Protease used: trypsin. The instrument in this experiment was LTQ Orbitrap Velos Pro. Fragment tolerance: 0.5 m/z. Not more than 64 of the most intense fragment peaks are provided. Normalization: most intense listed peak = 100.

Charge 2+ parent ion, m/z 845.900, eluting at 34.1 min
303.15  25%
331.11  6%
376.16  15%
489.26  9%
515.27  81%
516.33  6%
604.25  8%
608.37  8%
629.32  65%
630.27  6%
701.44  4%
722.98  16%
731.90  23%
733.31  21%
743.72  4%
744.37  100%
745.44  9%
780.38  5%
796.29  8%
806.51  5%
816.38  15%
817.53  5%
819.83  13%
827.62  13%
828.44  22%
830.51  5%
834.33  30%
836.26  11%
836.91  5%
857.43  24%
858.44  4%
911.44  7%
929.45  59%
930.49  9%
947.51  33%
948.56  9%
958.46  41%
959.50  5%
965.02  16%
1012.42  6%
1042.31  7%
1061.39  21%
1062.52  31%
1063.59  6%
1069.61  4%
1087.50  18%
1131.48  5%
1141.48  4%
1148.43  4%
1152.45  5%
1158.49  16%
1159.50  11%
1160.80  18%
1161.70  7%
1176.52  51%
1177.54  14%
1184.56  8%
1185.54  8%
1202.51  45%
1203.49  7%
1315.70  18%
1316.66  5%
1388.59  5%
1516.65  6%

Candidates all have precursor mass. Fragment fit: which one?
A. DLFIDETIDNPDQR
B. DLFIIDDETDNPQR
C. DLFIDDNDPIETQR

A, peptide DLFIDETIDNPDQR. b and y ion matches: 20 for A, 11 for B and 14 for C.

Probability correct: 0.99
Fragment annotation: 303.15 y2; 376.16 b3; 489.26 b4; 515.27 y4; 516.33 y4 M+1; 604.25 b5; 629.32 y5; 630.27 y5 M+1; 722.98 y12-H2O²⁺; 731.90 y12²⁺; 733.31 b6; 744.37 y6; 745.44 y6 M+1; 816.38 b7-H2O; 817.53 b7-H2O M+1; 834.33 b7; 836.91 p-H2O²⁺; 857.43 y7; 858.44 y7 M+1; 929.45 b8-H2O; 930.49 b8-H2O M+1; 947.51 b8; 948.56 b8 M+1; 958.46 y8; 959.50 y8 M+1; 1062.52 b9; 1063.59 b9 M+1; 1069.61 y9-H2O; 1087.50 y9; 1158.49 b10-H2O; 1176.52 b10; 1177.54 b10 M+1; 1184.56 y10-H2O; 1185.54 y10-NH3; 1202.51 y10; 1203.49 y10 M+1; 1315.70 y11; 1316.66 y11 M+1; 1388.59 b12; 1516.65 b13